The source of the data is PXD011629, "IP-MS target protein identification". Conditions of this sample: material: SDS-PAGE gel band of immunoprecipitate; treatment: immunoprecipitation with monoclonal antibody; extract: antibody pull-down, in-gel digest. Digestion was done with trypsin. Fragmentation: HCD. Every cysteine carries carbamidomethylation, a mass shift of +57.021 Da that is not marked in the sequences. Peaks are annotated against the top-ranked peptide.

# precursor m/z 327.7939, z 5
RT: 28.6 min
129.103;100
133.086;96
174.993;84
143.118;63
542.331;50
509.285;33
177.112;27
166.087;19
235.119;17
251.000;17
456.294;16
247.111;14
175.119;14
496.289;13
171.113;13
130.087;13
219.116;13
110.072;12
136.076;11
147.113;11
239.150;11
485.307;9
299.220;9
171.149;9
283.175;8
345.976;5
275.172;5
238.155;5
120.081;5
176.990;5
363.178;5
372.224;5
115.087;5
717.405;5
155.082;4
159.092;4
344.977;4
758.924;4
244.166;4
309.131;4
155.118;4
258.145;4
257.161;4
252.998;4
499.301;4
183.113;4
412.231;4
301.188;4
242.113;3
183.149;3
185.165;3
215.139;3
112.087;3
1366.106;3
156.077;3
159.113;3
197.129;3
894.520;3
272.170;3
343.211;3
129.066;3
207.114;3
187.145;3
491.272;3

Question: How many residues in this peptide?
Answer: A total of 15 residues.

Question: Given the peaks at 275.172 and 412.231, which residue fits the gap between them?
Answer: The peaks are 137.059 apart, matching histidine (H) with residue mass 137.059.

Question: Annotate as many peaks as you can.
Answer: 147.113 = y1, 275.172 = y2, 412.231 = y3, 509.285 = y4, 894.520 = y8, 496.289 = y9++, 171.113 = b2, 129.103 = y1-H2O, 130.087 = y1-NH3, 257.161 = y2-H2O, 258.145 = y2-NH3, 491.272 = b10-NH3++, 143.118 = a2, 242.113 = PGS internal, 283.175 = KPG internal, 363.178 = PHQ internal, 110.072 = imm. H

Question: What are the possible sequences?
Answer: GLVM(ox)VKPGSIKPHQK
Confidence: firm, 99%
Alternative assignments: n/a

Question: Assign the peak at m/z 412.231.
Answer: Assignment for m/z 412.231: y3, i.e. the last 3 residues (HQK), charge 1+.

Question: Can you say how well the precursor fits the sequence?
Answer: The expected m/z is 327.7940, making the error -0.4 ppm.